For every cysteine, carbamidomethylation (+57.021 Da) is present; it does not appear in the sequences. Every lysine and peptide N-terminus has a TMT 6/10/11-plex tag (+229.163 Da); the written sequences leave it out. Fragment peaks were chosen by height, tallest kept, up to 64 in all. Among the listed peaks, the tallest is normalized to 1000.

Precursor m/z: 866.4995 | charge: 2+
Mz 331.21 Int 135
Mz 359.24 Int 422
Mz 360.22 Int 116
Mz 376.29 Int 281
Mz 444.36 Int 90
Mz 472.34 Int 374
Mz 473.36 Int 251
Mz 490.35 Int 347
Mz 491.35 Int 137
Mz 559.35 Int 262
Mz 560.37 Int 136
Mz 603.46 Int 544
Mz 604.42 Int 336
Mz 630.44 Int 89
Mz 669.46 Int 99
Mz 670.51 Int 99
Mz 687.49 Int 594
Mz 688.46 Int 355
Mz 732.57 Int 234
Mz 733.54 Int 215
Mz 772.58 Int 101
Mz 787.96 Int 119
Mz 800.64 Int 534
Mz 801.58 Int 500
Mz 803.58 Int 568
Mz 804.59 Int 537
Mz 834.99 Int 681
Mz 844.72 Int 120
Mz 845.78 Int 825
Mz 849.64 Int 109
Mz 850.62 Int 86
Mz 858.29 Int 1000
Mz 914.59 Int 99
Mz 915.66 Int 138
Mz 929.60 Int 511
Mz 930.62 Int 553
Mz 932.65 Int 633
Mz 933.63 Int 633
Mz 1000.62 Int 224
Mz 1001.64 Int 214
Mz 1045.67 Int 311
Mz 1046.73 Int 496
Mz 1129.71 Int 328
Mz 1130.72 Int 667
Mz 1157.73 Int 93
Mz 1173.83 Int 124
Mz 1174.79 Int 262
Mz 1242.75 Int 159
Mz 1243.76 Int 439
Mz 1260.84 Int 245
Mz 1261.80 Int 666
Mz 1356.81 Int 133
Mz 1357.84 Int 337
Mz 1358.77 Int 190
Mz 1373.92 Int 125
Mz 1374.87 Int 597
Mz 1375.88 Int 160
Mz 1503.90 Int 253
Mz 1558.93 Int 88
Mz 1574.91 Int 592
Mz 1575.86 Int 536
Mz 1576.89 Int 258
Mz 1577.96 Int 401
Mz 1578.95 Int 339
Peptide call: ELSQIEAELNK - 99%
Elemental formula: C70[13C]8H132N16[15N]2O25
Precursor error: +1.4 ppm
Share of listed intensity explained: 38%
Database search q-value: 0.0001
Source protein: Nucleoporin NUP188 (NUP188, Q5SRE5)
Taxon: Homo sapiens
Neutral mass: 1730.984 Da
Annotation:
a1 331.21
b1 359.24
b1 M+1 360.22
y1 376.29
a2 444.36
b2 472.34
y2 490.35
y2 M+1 491.35
b3 559.35
y3 603.46
b4-18 669.46
b4-17 670.51
b4 687.49
y4 732.57
a5 772.58
b5 800.64
y5 803.58
y6-18 914.59
y6-17 915.66
b6 929.60
y6 932.65
b7 1000.62
y7 1045.67
b8 1129.71
y8 1173.83
b9 1242.75
y9 1260.84
b10 1356.81
y10 1373.92

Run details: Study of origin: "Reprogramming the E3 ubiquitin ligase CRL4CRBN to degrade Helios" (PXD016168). The sample was taken from Homo sapiens. Recorded for this sample: run type: fraction series; strain: Jurkat; material: cells; health: T-cell acute lymphoblastic leukemia cell line; time: 4 hours; tmt channels: vehicle (DMSO) x3, ALV1 1 µM, ALV2 1 µM; fraction: 19. The protein sample was treated with trypsin for digestion. The fragmentation method was CID, and the measurements were made on Orbitrap Fusion Lumos. Fragment tolerance: 0.5 m/z.